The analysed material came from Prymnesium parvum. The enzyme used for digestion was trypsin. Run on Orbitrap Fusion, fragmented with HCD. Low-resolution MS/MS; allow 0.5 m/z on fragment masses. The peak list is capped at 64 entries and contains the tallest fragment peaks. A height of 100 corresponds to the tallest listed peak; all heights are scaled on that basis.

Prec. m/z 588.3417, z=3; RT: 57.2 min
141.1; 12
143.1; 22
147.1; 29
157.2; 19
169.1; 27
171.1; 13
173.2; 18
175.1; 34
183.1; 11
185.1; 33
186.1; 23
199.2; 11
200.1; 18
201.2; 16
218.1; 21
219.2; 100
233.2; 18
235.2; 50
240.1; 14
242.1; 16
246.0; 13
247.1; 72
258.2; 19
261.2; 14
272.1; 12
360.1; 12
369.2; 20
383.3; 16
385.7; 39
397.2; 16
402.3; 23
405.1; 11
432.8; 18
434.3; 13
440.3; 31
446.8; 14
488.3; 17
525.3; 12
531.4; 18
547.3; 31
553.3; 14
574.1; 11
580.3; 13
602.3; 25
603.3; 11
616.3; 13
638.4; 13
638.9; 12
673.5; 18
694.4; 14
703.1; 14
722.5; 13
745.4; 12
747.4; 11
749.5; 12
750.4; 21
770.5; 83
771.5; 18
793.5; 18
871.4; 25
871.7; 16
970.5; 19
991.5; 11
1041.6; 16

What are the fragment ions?
y1 +K 147.1
y2 +A 218.1
y4 +AL 402.3
y5 +E 531.4
y6 +A 602.3
y7 +A 673.5
y8 +P 770.5
y8^2+ 385.7
y10 +VT 970.5
y11 +A 1041.6
y13^2+ +PH 638.4
b2 +VF 247.1
b4 +IK 488.3
b6 +PH 722.5
b7 +A 793.5
b7^2+ 397.2
b8^2+ +V 446.8
y2-18 200.1
a2 219.2
y6 iso1 603.3
y8 iso1 771.5

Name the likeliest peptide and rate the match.
VFIKPHAVTPAAEALAK (secure)

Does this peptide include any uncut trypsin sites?
It has none.

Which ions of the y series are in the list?
y1, y2, y4, y5, y6, y7, y8, y10, y11 and y13.

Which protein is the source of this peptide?
Nucleoside-diphosphate kinase (AB1Y20_013853, A0AB34IGK2), residues 241 to 257.